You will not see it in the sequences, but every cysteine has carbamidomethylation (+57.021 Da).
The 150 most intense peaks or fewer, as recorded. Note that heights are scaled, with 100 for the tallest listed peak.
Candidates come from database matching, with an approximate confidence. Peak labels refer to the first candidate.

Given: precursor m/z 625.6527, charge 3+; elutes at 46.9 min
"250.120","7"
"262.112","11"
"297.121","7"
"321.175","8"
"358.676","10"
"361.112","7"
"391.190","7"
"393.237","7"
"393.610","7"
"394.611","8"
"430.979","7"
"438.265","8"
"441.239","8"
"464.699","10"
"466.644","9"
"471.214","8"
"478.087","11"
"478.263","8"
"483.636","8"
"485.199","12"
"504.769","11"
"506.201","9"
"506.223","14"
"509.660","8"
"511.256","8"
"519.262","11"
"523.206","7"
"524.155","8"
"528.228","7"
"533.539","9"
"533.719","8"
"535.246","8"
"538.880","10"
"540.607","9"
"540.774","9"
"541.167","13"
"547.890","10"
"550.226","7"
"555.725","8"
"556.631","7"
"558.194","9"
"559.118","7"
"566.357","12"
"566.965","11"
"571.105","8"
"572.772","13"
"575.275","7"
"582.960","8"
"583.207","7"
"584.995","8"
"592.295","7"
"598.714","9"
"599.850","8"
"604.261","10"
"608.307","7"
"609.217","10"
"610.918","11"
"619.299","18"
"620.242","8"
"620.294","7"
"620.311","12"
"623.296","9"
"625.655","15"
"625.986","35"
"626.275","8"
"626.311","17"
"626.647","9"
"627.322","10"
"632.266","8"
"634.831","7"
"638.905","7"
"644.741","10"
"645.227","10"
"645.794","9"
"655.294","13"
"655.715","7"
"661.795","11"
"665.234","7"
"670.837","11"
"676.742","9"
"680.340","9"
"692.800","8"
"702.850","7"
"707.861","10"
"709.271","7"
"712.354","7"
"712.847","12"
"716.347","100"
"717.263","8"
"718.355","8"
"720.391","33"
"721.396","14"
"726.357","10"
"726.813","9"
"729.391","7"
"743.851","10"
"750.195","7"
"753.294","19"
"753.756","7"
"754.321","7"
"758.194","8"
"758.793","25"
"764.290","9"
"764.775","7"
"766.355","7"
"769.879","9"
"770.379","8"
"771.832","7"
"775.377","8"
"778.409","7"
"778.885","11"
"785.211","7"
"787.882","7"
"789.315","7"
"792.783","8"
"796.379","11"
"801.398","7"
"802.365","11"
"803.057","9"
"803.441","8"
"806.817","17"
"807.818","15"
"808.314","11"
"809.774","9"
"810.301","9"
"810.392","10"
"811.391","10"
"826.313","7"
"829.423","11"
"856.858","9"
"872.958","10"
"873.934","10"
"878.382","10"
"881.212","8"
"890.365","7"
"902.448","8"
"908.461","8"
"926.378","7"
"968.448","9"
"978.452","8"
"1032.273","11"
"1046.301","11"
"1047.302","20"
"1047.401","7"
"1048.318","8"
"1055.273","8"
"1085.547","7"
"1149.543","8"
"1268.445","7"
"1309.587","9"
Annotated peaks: 478.26: y4, 720.39: y6, 1149.54: y10, 575.28: y10++, 1309.59: y11, 655.29: y11++, 873.93: y15++, 582.96: y15+++, 902.45: y16++, 566.36: b6, 504.77: b10++, 634.83: b12++, 978.45: y8-NH3, 1085.55: y10-CH4SO, 623.30: y11-CH4SO++, 721.40: y6 13C
Peptide candidates: {"AGKPVICAT(-18.01)QM(+15.99)LESMIK": 0.40}
Neutral mass: 1873.936 Da

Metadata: Sample details: organism: Macaca fascicularis; material: sperm. enzyme=trypsin. These spectra were measured on timsTOF Pro.